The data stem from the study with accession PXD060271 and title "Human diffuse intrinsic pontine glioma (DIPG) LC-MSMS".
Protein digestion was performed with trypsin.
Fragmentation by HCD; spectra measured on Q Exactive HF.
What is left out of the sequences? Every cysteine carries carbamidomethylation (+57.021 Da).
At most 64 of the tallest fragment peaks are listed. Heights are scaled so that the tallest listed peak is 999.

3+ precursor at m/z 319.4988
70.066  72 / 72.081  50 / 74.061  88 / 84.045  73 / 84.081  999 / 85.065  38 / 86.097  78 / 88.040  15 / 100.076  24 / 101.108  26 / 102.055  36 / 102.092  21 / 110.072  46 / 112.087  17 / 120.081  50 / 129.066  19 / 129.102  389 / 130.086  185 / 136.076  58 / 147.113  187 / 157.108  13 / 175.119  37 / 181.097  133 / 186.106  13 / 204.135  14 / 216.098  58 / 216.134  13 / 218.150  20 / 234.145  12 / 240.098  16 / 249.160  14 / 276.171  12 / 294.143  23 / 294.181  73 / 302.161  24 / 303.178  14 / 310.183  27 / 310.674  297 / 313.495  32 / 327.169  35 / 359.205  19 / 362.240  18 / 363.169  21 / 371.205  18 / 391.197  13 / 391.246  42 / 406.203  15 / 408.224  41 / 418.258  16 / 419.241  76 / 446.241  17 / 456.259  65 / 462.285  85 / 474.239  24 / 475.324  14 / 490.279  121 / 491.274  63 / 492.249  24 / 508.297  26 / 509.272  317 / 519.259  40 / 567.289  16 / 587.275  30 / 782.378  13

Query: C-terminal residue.
Lysine, symbol K.

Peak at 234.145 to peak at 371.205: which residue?
The gap equals 137.060 and corresponds to histidine (H), which has a residue mass of 137.059.

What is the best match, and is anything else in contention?
QQLSEHSK - very likely

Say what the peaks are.
y1 (147.113), y1²⁺ (74.061), y2 (234.145), y3 (371.205), y3²⁺ (186.106), y5 (587.275), y5²⁺ (294.143), y1-H2O (129.102), y1-NH3 (130.086), y2-H2O (216.134), y7-NH3²⁺ (406.203), b2-NH3 (240.098), p-H2O³⁺ (313.495), immonium E-H2O (84.045), immonium K-NH3 (84.081), immonium L/I (86.097), immonium K (101.108), immonium E (102.055), immonium H (110.072)

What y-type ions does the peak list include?
y1, y2, y3 and y5.

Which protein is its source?
Tight junction protein 2 (TJP2, Q9UDY2), residues 1168 to 1175.